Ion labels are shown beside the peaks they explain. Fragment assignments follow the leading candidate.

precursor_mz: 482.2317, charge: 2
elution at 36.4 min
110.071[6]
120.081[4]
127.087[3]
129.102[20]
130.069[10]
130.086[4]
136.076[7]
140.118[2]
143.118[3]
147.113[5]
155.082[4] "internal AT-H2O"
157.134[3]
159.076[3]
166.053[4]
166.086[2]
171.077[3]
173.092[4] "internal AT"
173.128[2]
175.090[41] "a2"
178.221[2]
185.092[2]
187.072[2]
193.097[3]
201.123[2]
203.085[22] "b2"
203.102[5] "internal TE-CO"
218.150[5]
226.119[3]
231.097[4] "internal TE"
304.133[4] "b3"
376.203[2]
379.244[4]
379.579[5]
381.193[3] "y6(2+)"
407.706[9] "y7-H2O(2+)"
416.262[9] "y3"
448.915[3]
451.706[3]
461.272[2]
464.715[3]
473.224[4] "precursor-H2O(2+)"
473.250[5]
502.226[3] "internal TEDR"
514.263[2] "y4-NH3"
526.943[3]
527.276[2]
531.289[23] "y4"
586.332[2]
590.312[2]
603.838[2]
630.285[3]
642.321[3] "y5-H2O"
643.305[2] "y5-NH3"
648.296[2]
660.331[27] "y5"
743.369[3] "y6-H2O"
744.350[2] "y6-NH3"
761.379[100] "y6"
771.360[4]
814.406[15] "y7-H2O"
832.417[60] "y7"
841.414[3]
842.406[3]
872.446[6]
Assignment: MATEDRQL
Match confidence: confident, 99%
Next best: none found
PTMs: none; Precursor mass error: -0.3 ppm; Source protein: Carbamoyl-phosphate synthase [ammonia], mitochondrial (CPS1, P31327); Position in protein: 542-549; Taxon: Homo sapiens; Precursor neutral mass: 962.449 Da

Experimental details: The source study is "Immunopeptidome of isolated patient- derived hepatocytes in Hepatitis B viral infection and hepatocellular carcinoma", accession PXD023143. Sample species: Homo sapiens. Digestion protocol: none (no protease). Instrument = Orbitrap Fusion Lumos; fragmentation = HCD.